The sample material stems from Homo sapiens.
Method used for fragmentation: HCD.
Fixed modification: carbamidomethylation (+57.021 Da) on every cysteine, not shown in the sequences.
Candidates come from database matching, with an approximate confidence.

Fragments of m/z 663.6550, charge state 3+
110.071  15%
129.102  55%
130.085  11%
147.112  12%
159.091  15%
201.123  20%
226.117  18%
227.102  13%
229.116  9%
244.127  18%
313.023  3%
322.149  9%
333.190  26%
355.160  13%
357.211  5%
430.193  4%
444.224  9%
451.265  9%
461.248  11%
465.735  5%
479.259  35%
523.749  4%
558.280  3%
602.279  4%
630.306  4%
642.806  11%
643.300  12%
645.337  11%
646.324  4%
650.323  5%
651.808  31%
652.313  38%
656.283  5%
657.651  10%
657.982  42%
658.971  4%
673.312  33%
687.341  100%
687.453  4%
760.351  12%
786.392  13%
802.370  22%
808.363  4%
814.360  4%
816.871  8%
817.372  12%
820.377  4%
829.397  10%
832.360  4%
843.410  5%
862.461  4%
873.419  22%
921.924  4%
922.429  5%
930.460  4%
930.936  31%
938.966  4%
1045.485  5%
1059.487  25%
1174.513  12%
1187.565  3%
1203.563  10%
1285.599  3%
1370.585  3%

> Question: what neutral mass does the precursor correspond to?
That works out to 1987.943 Da: (m/z − 1.00728) × 3.

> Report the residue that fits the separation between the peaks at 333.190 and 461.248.
For a gap of 128.058, the match is glutamine (Q), with residue mass 128.059.

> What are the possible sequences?
KDLNSDIGTDKDPEQWK 0.99

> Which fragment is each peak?
129.10 is y1-H2O; 130.09 is y1-NH3; 147.11 is y1; 159.09 is immonium W; 201.12 is int DL-CO; 226.12 is b2-H2O; 227.10 is b2-NH3; 229.12 is int DL; 244.13 is b2; 333.19 is y2; 355.16 is int PEQ; 357.21 is b3; 430.19 is int DLNS; 444.22 is y3-NH3; 461.25 is y3; 465.74 is y7++; 558.28 is b5; 602.28 is y10++; 642.81 is b12-H2O++; 643.30 is b12-NH3++; 651.81 is b12++; 652.31 is b12++ M+1; 656.28 is b6-NH3; 657.65 is parent-H2O+++; 657.98 is parent-NH3+++; 673.31 is b6; 687.34 is y5; 786.39 is b7; 802.37 is y6; 808.36 is y14-NH3++; 816.87 is y14++; 817.37 is y14++ M+1; 820.38 is b15-NH3++; 843.41 is b8; 873.42 is y15++; 921.92 is b16++; 922.43 is b16++ M+1; 930.46 is y7; 930.94 is y16++; 1045.49 is y8; 1059.49 is b10; 1203.56 is y10; 1285.60 is b12-NH3

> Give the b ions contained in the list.
b2, b3, b5, b6, b7, b8, b10, b12 and b16.

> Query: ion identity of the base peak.
The peak at m/z 687.341 is y5: the last 5 residues (PEQWK), charge 1+.

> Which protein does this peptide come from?
L-lactate dehydrogenase A-like 6B (LDHAL6B, Q9BYZ2), residues 261 to 277.